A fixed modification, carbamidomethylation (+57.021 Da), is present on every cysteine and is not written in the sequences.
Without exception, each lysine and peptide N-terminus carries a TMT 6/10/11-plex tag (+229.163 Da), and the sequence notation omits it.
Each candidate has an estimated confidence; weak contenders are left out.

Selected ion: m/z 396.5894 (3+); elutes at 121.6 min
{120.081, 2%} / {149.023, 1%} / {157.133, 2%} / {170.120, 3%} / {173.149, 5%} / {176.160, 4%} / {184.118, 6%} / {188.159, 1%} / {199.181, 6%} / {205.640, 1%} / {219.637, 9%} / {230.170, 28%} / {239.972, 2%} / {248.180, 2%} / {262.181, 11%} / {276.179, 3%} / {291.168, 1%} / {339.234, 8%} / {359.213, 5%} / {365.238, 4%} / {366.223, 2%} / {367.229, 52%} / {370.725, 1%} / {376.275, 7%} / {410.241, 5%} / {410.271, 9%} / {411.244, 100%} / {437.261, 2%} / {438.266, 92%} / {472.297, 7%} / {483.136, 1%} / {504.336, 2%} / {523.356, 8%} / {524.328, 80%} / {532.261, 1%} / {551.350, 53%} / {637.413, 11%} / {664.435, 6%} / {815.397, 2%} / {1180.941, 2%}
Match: HIALLVHR (moderate) / HAILLVHR (very weak)
Fragment assignments, taking the likeliest candidate:
b1++ 184.118
whole tag 230.170
b3++ 276.179
a1 339.234
b1 367.229
y3 411.244
a3 523.356
y4 524.328
b3 551.350
y5 637.413
b4 664.435

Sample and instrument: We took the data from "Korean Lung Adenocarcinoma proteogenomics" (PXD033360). Taxon: Homo sapiens. The enzyme used for digestion was trypsin. Mass spectrometer Q Exactive, fragmentation HCD.